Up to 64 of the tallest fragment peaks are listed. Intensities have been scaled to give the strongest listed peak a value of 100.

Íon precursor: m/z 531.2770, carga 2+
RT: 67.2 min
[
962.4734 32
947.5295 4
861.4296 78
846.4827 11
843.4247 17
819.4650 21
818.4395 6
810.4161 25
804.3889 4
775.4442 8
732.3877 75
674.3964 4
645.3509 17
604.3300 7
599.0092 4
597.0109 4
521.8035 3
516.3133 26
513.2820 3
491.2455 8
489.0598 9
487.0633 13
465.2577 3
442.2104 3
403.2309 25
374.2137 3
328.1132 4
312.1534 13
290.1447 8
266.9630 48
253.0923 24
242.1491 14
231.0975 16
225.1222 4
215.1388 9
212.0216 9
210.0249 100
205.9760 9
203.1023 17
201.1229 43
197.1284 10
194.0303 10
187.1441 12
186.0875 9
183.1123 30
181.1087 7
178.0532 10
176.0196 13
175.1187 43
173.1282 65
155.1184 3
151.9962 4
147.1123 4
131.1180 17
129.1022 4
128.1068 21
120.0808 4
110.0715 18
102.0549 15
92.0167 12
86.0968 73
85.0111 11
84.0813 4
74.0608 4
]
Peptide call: VTESEILDR [near certain, 99%]
Modifications: none
Monoisotopic mass: 1060.5401 Da
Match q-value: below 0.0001
Protein: Beta-ketoacyl-[acyl-carrier-protein] synthase FabY (fabY, Q9HU15)
Location: 443-451
Protein's organism: Pseudomonas aeruginosa
Measured neutral mass: 1060.539 Da
Residues whose order the peaks leave open: none
Ion assignments: 74.0608 Imm-T | 86.0968 Imm-L/I | 102.0549 Imm-E | 173.1282 a2 | 175.1187 y1 | 183.1123 b2-H2O | 201.1229 b2 | 203.1023 internal TE-CO | 231.0975 internal TE | 290.1447 y2 | 312.1534 b3-H2O | 403.2309 y3 | 516.3133 y4 | 645.3509 y5 | 732.3877 y6 | 843.4247 y7-H2O | 861.4296 y7 | 962.4734 y8

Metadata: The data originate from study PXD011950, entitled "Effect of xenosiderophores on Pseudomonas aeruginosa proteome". Material from Pseudomonas aeruginosa PAO1 was analysed. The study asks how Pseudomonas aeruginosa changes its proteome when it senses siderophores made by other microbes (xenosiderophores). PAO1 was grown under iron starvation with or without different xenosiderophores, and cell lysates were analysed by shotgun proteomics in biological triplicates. Sample details: strain: PAO1; material: cell lysate; medium: iron-starvation medium. Digestion of the proteins employed trypsin. Analysis was carried out on Q Exactive.